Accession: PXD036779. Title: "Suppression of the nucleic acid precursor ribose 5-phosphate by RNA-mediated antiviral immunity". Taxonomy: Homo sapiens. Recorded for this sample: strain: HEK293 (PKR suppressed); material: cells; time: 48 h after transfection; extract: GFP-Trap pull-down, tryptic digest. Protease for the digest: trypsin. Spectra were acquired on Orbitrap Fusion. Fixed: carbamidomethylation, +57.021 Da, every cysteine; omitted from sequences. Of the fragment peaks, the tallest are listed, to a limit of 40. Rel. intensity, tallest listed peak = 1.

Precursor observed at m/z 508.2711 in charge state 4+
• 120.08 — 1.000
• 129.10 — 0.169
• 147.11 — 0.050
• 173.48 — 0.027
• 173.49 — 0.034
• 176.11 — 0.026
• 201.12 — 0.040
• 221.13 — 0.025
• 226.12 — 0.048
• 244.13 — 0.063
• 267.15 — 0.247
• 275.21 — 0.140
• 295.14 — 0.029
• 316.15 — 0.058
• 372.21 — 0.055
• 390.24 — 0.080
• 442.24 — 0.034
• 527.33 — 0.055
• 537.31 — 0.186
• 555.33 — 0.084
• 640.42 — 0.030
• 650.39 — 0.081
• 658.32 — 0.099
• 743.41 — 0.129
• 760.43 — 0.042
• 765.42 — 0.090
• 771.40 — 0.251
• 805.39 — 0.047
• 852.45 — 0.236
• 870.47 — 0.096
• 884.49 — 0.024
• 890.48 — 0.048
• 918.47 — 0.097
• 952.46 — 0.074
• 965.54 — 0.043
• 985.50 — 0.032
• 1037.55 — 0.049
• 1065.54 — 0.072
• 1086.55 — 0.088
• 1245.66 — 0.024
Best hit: FFTDLRDGIISDIFDKK
Reliability: high
Next best: nothing close
Formula: C94H144N22O28
Calculated monoisotopic mass: 2029.0520 Da
Precursor error: +1.6 ppm
Species: Homo sapiens
Ions assigned:
| m/z | ion |
|---|---|
| 120.08 | F immonium |
| 129.10 | y1-H2O+ |
| 147.11 | y1+ |
| 201.12 | internal IS |
| 244.13 | internal DK |
| 267.15 | a2+ |
| 275.21 | y2+ |
| 295.14 | b2+ |
| 316.15 | internal ISD |
| 390.24 | y3+ |
| 442.24 | internal LRDG |
| 537.31 | y4+ |
| 650.39 | y5+ |
| 760.43 | y13++ |
| 765.42 | y6+ |
| 852.45 | y7+ |
| 952.46 | b8+ |
| 965.54 | y8+ |
| 1037.55 | a9+ |
| 1065.54 | b9+ |